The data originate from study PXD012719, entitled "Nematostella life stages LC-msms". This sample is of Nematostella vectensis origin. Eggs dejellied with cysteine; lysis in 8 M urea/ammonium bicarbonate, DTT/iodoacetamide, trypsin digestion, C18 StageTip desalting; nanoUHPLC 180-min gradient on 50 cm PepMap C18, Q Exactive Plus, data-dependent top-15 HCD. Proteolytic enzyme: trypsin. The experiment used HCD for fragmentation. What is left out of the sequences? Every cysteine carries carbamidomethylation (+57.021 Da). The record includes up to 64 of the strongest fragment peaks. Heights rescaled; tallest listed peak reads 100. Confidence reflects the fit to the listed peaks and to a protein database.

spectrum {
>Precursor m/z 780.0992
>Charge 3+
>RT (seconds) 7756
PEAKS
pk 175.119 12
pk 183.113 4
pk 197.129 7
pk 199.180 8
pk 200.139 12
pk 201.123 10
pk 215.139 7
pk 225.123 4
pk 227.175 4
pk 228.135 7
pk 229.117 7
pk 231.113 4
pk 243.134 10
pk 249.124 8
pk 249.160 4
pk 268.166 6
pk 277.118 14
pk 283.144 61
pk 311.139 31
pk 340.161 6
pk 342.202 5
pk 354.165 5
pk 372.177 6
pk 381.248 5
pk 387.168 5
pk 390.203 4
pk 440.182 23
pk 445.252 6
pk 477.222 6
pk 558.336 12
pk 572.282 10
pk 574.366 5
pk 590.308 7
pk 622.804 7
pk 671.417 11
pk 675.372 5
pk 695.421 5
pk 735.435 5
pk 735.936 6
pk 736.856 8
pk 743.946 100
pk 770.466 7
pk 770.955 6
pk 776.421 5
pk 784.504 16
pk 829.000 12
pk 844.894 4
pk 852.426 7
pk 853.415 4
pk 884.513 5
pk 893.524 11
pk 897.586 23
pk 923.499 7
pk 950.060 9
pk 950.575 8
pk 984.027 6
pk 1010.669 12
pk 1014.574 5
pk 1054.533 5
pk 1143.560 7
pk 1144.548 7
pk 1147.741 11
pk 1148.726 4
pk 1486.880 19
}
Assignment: YFELEVAPGGQHLLLLLNGVR 99%
Modified residues: none
Calculated monoisotopic mass: 2337.2845 Da
Precursor mass error: -3.7 ppm
Intensity explained: 82%
Cleavages seen: 14 of 20
Organism: Nematostella vectensis
Observed mass: 2337.276 Da
Order taken from the database: Y1-F2, V6-A7, G9-Q11, N18-V20
Interpreted peaks: 175.12: y(1) | 199.18: int. LL-28 | 200.14: int. LN-28 | 201.12: int. EV-28 | 215.14: int. EL-28 | 225.12: int. EL-18 | 227.18: int. LL | 228.14: int. LN | 229.12: int. EV | 243.13: int. EL | 249.12: int. FE-28 | 268.17: int. VAP | 277.12: int. FE | 283.14: a(2) | 311.14: b(2) | 340.16: int. PGGQ | 342.20: int. LEV | 354.17: int. ELE-18 | 372.18: int. ELE | 390.20: int. FEL | 440.18: b(3) | 445.25: y(4) | 477.22: int. PGGQH | 558.34: y(5) | 574.37: y(10)^2+ | 590.31: int. PGGQHL | 671.42: y(6) | 695.42: y(13)^2+ | 735.44: y(14)-17^2+ | 735.94: y(14)-17^2+ isotope | 743.95: y(14)^2+ | 770.96: y(15)-17^2+ | 784.50: y(7) | 829.00: y(16)^2+ | 852.43: b(7) | 884.51: y(17)-18^2+ | 893.52: y(17)^2+ | 897.59: y(8) | 950.06: y(18)^2+ | 1010.67: y(9) | 1014.57: y(19)^2+ | 1147.74: y(10) | 1486.88: y(14)